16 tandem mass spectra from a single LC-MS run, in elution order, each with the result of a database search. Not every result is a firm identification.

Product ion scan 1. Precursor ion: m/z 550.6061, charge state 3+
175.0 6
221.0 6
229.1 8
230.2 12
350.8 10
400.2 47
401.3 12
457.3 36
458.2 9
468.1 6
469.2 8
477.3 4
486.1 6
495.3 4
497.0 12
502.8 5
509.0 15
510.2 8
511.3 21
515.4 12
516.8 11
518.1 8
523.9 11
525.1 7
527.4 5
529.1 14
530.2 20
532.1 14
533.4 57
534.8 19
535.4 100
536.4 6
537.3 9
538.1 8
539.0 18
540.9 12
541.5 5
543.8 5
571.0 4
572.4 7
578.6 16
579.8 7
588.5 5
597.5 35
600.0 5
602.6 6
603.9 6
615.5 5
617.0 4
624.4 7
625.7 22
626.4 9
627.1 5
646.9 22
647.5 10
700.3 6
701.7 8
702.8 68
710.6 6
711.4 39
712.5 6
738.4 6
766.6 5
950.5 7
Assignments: 175.0 y1, 400.2 y3, 515.4 y4, 700.3 y5, 350.8 y5(2+), 497.0 y7(2+), 578.6 y8(2+), 646.9 y9(2+), 230.2 b2, 495.3 b4, 950.5 b7, 625.7 b9(2+), 738.4 b11(2+), 477.3 b4-H2O, 401.3 y3 isotope
Call: TQQHYYEK[Carbamidomethyl]DPKR [weak]; or TQQHYYEKDPK[Carbamidomethyl]R [very weak]; or TQQHYYEKD[Carbamidomethyl]PKR [very weak]

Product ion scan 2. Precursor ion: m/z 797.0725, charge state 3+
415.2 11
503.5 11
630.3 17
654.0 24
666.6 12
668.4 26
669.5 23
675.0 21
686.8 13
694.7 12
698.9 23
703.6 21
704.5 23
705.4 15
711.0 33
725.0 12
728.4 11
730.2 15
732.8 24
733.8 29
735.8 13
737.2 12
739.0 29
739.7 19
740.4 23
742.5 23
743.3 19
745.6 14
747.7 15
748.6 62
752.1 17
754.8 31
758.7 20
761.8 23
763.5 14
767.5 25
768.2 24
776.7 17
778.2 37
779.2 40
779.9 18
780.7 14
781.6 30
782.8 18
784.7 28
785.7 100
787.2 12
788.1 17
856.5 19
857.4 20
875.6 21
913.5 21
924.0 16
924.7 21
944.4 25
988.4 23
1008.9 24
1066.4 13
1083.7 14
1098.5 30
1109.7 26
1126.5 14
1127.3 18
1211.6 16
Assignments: 1083.7 y9, 1211.6 y10, 675.0 y11(2+), 767.5 y12(2+), 924.0 y15(2+), 1126.5 y19(2+), 415.2 b4, 856.5 b8, 654.0 b11(2+), 704.5 b12(2+), 761.8 b13(2+), 711.0 b18(3+), 748.6 b19(3+), 875.6 y14(2+) or b15(2+)
Call: HGGYKPTDK[Carbamidomethyl]HKTDLNHENLK [very weak]; or HGGYKPTDKH[Carbamidomethyl]KTDLNHENLK [very weak]; or HGGYKPTD[Carbamidomethyl]KHKTDLNHENLK [very weak]; or HGGYKPTDKHK[Carbamidomethyl]TDLNHENLK [very weak]

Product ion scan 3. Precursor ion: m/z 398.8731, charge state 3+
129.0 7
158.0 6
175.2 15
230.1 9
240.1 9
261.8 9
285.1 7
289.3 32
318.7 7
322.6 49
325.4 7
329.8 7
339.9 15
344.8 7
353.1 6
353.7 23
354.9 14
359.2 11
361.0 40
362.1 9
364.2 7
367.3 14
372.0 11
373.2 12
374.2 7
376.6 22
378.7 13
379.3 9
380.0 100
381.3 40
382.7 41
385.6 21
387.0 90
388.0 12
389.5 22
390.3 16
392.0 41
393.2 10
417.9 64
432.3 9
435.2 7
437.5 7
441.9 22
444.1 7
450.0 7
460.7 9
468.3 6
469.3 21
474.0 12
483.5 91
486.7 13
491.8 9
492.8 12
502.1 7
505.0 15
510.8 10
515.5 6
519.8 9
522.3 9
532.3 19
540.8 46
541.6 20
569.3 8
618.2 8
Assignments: 175.2 y1, 289.3 y4(2+), 353.7 y5(2+), 417.9 y6(2+), 483.5 y7(2+), 322.6 y7(3+), 540.8 y8(2+), 569.3 y9(2+), 380.0 y9(3+), 230.1 b3, 618.2 b6, 359.2 b7(2+), 510.8 b9(2+), 361.0 b4 or y8(3+)
Call: GGN[Deamidated]MKEVFRR [very strong]
Calculated mass: 1193.5975 Da; Bond coverage: 8 of 9

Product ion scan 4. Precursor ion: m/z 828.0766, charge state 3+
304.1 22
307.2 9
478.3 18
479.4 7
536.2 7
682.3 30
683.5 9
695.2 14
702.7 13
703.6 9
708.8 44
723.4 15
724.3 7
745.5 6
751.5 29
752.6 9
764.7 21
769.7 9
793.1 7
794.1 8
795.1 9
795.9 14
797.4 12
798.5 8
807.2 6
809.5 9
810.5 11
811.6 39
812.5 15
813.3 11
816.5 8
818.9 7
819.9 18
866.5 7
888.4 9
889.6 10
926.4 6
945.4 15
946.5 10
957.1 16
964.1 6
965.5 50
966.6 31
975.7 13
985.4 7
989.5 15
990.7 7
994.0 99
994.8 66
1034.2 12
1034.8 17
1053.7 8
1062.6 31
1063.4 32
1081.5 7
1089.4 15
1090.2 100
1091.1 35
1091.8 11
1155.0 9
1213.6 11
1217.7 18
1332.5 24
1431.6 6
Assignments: 304.1 y2, 751.5 y6, 888.4 y7, 989.5 y8, 723.4 y12(2+), 945.4 y16(2+), 994.0 y17(2+), 1062.6 y18(2+), 708.8 y18(3+), 795.1 y20(3+), 809.5 b7, 866.5 b15(2+), 1090.2 b19(2+), 1155.0 b20(2+), 1053.7 y18-H2O(2+), 478.3 b4-H2O, 752.6 y6 isotope, 990.7 y8 isotope
Call: VMKHPTDLDASK[Carbamidomethyl]ITHGQFDER [weak]; or VMKHPTDLD[Carbamidomethyl]ASKITHGQFDER [very weak]; or VMKHPTD[Carbamidomethyl]LDASKITHGQFDER [very weak]

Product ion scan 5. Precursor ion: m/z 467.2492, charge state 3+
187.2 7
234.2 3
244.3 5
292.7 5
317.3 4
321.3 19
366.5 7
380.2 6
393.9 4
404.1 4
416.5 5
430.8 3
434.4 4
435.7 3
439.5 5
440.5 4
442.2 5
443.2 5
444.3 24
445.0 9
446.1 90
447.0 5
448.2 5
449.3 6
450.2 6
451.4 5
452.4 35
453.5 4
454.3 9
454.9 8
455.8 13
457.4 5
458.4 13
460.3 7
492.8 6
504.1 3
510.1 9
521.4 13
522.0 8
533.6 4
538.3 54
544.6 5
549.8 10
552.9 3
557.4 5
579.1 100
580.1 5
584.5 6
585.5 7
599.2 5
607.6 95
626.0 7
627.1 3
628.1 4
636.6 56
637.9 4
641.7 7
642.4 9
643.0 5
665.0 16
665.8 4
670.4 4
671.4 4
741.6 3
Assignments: none made
Call: unassigned

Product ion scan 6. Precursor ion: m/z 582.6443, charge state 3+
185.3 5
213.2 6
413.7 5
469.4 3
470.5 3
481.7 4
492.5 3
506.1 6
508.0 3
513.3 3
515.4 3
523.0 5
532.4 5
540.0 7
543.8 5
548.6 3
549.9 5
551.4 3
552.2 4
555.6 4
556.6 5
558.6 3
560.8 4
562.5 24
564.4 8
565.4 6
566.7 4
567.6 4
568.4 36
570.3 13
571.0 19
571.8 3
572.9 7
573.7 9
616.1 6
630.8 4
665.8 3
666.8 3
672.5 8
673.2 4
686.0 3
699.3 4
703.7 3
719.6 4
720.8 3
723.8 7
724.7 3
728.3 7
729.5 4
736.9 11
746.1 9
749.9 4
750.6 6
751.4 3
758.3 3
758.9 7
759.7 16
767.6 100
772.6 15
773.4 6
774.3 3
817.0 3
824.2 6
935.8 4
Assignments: 532.4 y5, 573.7 y10(2+), 767.6 y14(2+), 213.2 b2, 185.3 a2
Call: VLSGEDK[Carbamyl]SNIKAAWGK [moderate]; or VLSGEDKSNIK[Carbamyl]AAWGK [very weak]

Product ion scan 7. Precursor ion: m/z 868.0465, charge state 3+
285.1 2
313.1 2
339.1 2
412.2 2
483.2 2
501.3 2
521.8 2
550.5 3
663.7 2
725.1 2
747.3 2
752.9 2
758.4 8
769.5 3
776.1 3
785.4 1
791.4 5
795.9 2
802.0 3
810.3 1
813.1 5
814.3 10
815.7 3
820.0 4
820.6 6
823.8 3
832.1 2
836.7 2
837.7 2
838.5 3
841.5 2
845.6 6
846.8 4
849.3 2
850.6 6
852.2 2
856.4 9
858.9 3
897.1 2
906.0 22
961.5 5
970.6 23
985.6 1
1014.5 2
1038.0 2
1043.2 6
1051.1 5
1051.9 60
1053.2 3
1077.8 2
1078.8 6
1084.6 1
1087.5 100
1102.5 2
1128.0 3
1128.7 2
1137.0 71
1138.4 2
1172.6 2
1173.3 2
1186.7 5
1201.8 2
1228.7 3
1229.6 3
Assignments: 769.5 y10(2+), 813.1 y11(2+), 1051.9 y15(2+), 850.6 b9, 1228.7 b20(2+), 814.3 y19-H2O(3+), 313.1 b4-H2O
Call: GSSVVAYEGQSWHDYC[Carbamidomethyl]FH[Carbamidomethyl]C[Carbamidomethyl]KK [very weak]; or GSSVVAYEGQSWH[Carbamidomethyl]DYC[Carbamidomethyl]FHC[Carbamidomethyl]KK [very weak]; or GSSVVAYEGQSWHDYC[Carbamidomethyl]FHC[Carbamidomethyl]K[Carbamidomethyl]K [very weak]; or GSSVVAYEGQSWHD[Carbamidomethyl]YC[Carbamidomethyl]FHC[Carbamidomethyl]KK [very weak]

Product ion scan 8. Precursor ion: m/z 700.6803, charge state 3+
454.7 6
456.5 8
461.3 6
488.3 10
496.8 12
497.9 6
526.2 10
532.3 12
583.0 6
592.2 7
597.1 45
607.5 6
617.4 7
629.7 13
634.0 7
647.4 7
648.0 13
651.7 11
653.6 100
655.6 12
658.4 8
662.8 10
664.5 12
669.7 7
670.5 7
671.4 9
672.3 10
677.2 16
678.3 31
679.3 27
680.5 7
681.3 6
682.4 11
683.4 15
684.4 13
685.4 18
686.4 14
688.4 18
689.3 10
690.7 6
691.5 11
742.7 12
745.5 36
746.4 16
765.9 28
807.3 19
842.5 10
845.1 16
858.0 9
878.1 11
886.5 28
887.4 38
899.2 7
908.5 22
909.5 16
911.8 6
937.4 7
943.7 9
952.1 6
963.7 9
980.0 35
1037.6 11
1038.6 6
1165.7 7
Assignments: 488.3 y4, 617.4 y5, 688.4 y6, 745.5 y7, 908.5 y8, 1037.6 y9, 1165.7 y11, 651.7 y12(2+), 680.5 y13(2+), 858.0 y16(2+), 886.5 y17(2+), 653.6 y18(3+), 496.8 b10(2+), 532.3 b11(2+), 597.1 b12(2+), 678.3 b13(2+), 742.7 b15(2+), 807.3 b16(2+), 842.5 b17(2+), 899.2 b18(2+), 963.7 b19(2+), 670.5 y6-H2O, 689.3 y6 isotope, 746.4 y7 isotope, 909.5 y8 isotope, 1038.6 y9 isotope
Call: AAWGK[Carbamidomethyl]IGGHGAEYGAEALER [weak]; or [Carbamidomethyl]-AAWGKIGGHGAEYGAEALER [very weak]; or AAWGKIGGH[Carbamidomethyl]GAEYGAEALER [very weak]

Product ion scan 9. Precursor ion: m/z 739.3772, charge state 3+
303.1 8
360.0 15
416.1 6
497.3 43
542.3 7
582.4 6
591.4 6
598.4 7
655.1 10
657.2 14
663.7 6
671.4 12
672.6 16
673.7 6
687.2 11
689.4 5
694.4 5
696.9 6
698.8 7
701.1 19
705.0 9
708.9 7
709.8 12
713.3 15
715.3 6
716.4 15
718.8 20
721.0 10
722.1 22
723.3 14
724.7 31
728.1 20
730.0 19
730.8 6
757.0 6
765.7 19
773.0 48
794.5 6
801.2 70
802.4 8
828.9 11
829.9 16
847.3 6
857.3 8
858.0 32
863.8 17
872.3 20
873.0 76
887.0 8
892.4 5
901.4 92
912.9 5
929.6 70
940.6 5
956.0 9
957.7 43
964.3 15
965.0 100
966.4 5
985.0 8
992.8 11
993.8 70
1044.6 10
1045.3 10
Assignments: 671.4 y6, 940.6 y9, 672.6 y12(2+), 765.7 y13(2+), 801.2 y14(2+), 901.4 y16(2+), 957.7 y17(2+), 303.1 b3, 416.1 b4, 887.0 b16(2+), 598.4 b6-H2O, 687.2 b7 or b12(2+)
Call: AC[Carbamidomethyl]ALSIAE[Carbamidomethyl]SC[Carbamidomethyl]RPGDKVPSIK [weak]; or AC[Carbamidomethyl]ALSIAESC[Carbamidomethyl]RPGD[Carbamidomethyl]KVPSIK [very weak]

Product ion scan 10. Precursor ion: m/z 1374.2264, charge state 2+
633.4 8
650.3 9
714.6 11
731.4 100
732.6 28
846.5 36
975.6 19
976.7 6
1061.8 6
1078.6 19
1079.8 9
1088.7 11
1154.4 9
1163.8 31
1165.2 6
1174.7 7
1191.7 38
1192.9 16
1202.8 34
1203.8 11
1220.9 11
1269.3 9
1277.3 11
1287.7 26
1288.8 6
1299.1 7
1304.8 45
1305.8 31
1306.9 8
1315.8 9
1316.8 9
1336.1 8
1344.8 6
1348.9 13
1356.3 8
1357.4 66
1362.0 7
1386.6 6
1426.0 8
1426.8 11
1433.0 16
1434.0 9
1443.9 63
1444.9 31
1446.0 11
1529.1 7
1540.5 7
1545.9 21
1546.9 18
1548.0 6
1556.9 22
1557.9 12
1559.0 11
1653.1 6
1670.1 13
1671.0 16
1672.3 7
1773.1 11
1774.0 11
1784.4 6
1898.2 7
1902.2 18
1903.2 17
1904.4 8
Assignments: 731.4 y7, 846.5 y8, 975.6 y9, 1088.7 y10, 1202.8 y11, 1315.8 y12, 1443.9 y14, 1556.9 y15, 1670.1 y16, 1220.9 y23(2+), 1277.3 y24(2+), 650.3 b6, 1078.6 b10, 1191.7 b11, 1304.8 b12, 1362.0 b13, 1433.0 b14, 1545.9 b15, 1773.1 b17, 1902.2 b18, 1426.8 y14-NH3, 1653.1 y16-NH3, 1154.4 y22-H2O(2+), 633.4 b6-NH3, 1061.8 b10-NH3, 1174.7 b11-NH3, 1287.7 b12-NH3, 1344.8 b13-NH3, 732.6 y7 isotope, 976.7 y9 isotope, 1079.8 b10 isotope, 1192.9 b11 isotope, 1203.8 y11 isotope, 1288.8 b12-NH3 isotope, 1305.8 b12 isotope, 1316.8 y12 isotope, 1434.0 b14 isotope, 1444.9 y14 isotope, 1546.9 b15 isotope, 1557.9 y15 isotope, 1671.0 y16 isotope, 1774.0 b17 isotope, 1903.2 b18 isotope
Call: GHLDNISNNLLIGAINIEN[Deamidated]GKANSVR [strong]; or GHLDNISNNLLIGAINIENGKAN[Deamidated]SVR [very weak]
Calculated mass: 2746.4362 Da; Bond coverage: 13 of 25

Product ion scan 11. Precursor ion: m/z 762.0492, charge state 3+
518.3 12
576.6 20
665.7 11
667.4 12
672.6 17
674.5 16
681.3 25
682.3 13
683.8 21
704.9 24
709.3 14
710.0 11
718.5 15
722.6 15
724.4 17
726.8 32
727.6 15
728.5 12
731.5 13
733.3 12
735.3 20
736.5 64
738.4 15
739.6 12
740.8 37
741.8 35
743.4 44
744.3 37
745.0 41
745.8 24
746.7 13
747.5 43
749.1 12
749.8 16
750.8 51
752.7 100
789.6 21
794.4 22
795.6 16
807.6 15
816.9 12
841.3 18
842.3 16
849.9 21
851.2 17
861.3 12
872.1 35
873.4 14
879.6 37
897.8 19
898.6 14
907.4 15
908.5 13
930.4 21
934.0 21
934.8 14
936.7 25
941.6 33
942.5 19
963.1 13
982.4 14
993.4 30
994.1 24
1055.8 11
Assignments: none made
Call: no reliable match

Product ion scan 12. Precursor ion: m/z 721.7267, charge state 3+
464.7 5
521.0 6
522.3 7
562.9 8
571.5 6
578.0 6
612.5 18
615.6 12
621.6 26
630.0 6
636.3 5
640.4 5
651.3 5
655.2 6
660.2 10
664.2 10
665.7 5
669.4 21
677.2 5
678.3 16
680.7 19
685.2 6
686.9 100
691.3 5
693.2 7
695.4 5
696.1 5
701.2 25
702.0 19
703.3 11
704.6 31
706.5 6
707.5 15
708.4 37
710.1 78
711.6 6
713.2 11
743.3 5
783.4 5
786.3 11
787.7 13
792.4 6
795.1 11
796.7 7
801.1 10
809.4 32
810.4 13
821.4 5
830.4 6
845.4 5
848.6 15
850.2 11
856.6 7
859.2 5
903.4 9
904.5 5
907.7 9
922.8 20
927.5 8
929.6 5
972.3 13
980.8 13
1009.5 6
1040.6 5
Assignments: 522.3 y4, 651.3 y5, 708.4 y6, 809.4 y7, 1009.5 y9, 856.6 b8, 927.5 b9, 1040.6 b10, 521.0 b10(2+), 578.0 b11(2+), 621.6 b12(2+), 678.3 b13(2+), 980.8 b18(2+), 710.1 y13-H2O(2+), 612.5 b12-H2O(2+), 810.4 y7 isotope
Call: AVEKLSVEALNSLTGEFK[Carbamyl]GK [strong]
Calculated mass: 2162.1583 Da; Bond coverage: 10 of 19

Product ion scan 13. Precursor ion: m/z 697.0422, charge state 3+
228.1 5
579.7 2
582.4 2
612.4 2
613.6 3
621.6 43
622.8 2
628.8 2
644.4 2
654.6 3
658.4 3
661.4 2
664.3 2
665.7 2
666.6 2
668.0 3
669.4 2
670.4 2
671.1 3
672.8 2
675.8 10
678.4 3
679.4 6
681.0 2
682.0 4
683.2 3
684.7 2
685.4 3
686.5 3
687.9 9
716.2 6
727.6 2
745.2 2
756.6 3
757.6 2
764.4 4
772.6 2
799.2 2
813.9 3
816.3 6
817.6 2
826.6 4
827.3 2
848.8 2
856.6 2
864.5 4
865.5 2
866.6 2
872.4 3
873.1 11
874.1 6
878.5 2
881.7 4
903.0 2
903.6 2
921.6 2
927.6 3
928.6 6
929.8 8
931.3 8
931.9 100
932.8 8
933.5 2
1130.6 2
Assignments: 687.9 y11(2+), 826.6 y14(2+), 931.9 y16(2+), 621.6 y16(3+), 658.4 b6, 816.3 b8, 681.0 b12(2+)
Call: VQPIYGGTNEIM[Carbamidomethyl]KELIAR [very weak]; or VQPIYGGTNE[Carbamidomethyl]IMKELIAR [very weak]; or VQPIYGGTNEIMKE[Carbamidomethyl]LIAR [very weak]; or VQPIYGGTNEIMK[Carbamidomethyl]ELIAR [very weak]

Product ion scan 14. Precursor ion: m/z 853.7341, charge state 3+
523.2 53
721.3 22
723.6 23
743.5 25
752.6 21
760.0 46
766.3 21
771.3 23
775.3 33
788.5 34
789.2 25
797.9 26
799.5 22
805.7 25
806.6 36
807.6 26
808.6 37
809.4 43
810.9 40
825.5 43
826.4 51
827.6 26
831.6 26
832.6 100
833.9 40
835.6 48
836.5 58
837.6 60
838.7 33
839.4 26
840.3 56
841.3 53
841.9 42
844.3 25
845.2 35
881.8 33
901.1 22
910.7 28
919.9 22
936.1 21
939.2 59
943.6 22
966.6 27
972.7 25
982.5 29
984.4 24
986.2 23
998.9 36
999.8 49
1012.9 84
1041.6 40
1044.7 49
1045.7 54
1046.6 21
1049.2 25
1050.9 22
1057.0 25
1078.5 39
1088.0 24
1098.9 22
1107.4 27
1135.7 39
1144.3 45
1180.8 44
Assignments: 805.7 y7, 760.0 y14(2+), 788.5 y15(2+), 881.8 y17(2+), 939.2 y18(2+), 1012.9 y19(2+), 1135.7 y21(2+), 806.6 y22(3+), 984.4 b9, 1041.6 b10, 998.9 b19(2+), 1078.5 y20(2+) or b21(2+)
Call: AAFDMFDADGGGDISVK[Carbamidomethyl]ELGTVMR [very weak]; or AAFDMFDADGGGDISVKE[Carbamidomethyl]LGTVMR [very weak]; or AAFDMFDADGGGD[Carbamidomethyl]ISVKELGTVMR [very weak]

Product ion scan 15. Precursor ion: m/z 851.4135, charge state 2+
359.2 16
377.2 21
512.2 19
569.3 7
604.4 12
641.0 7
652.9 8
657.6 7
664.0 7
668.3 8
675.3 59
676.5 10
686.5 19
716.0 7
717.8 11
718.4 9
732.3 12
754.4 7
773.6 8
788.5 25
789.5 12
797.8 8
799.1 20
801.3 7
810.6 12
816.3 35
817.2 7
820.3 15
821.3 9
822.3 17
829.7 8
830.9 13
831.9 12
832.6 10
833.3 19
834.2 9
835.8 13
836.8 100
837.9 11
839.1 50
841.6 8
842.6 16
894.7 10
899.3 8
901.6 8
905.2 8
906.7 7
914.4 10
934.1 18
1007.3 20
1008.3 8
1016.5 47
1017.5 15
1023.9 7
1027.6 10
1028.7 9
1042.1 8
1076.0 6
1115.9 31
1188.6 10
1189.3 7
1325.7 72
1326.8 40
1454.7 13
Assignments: 512.2 y3, 675.3 y4, 788.5 y5, 901.6 y6, 1016.5 y7, 1115.9 y8, 1325.7 y10, 1454.7 y11, 377.2 b3, 686.5 b6, 801.3 b7, 914.4 b8, 1027.6 b9, 359.2 b3-H2O, 569.3 b5-H2O, 668.3 b6-H2O, 842.6 prec-H2O(2+), 789.5 y5 isotope, 1017.5 y7 isotope, 1326.8 y10 isotope
Call: C[Carbamidomethyl]SEPLVDLIYFW[Dioxidation]K [strong]
Calculated mass: 1700.8120 Da; Bond coverage: 8 of 12

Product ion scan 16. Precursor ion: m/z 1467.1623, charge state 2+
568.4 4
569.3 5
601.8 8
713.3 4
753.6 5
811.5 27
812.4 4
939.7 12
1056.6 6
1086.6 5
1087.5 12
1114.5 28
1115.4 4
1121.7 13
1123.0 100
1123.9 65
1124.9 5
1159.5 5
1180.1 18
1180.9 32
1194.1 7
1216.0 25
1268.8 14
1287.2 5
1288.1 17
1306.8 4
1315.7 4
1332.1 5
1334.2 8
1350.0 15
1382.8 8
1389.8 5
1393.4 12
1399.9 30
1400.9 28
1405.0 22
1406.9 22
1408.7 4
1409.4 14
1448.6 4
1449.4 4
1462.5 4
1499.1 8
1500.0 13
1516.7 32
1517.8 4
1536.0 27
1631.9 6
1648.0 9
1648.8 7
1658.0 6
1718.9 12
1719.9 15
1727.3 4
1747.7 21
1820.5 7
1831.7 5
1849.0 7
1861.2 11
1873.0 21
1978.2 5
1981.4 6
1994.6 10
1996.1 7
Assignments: 811.5 y7, 939.7 y8, 1399.9 y12, 1123.0 y20(2+), 1114.5 b10, 1718.9 b16, 1268.8 y11-H2O, 1382.8 y12-NH3, 1516.7 b14-H2O, 812.4 y7 isotope, 1115.4 b10 isotope, 1400.9 y12 isotope, 1719.9 b16 isotope
Call: C[Carbamidomethyl]C[Carbamidomethyl]AEAN[Ammonia-loss]PPAC[Carbamidomethyl]YGTVLAEFQPLVEEPK [very weak]

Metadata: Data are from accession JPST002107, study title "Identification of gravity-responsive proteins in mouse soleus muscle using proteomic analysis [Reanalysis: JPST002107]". The origin of the sample is Mus musculus. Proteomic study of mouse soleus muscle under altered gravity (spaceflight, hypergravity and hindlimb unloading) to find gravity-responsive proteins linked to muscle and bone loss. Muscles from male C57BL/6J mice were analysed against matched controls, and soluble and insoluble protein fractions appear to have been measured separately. The sample: strain: C57BL/6J; material: soleus muscle; treatment: hypergravity. Protein cleavage by trypsin. MS instrument: LTQ Orbitrap Elite. Expect fragment mass errors of up to 0.5 m/z.